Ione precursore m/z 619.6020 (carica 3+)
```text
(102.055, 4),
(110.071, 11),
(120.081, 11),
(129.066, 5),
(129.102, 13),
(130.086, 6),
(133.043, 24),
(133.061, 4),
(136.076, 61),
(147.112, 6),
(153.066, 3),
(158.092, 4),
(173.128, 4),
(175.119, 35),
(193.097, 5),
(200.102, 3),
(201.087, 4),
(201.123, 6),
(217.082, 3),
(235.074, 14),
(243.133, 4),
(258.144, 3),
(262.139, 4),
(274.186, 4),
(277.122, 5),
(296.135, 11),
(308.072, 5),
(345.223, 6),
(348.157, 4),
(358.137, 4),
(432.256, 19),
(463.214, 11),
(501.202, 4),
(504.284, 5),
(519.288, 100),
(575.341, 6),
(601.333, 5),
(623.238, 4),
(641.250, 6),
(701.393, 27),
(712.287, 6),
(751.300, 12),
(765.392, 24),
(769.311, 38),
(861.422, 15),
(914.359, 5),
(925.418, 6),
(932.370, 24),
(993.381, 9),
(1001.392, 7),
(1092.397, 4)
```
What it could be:
1. TGHTDEAGYC[Carbamidomethyl]M[Oxidation]VSSAVR | 0.99
Theoretical neutral mass: 1855.7829 Da
Mass error: +0.7 ppm
Intensity explained: 80%
Backbone bonds with an ion: 11 of 16
Measured neutral mass: 1855.784 Da
Order not fixed by the main ion series: T1-H3, T4-E6, M11-V12
Marked peaks: y1 175.119 | y2 274.186 | y3 345.223 | y4 432.256 | y5 519.288 | y7 765.392 | y8 925.418 | y8 2+ 463.214 | b3 296.135 | b6 641.250 | b7 712.287 | b8 769.311 | b9 932.370 | b10 1092.397 | y1-NH3 158.092 | y6-NH3 601.333 | y7-CH4SO 701.393 | y8-CH4SO 861.422 | b6-H2O 623.238 | b8-H2O 751.300 | b9-H2O 914.359 | int AG 129.066 | int EA 201.087 | int TD 217.082 | int SAV 258.144 | int C[Carbamidomethyl]M[Oxidation] 308.072 | E immonium 102.055 | H immonium 110.071 | C(cam) immonium 133.043 | Y immonium 136.076

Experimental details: Peptides were produced with trypsin as the protease. The instrument used was Q Exactive HF.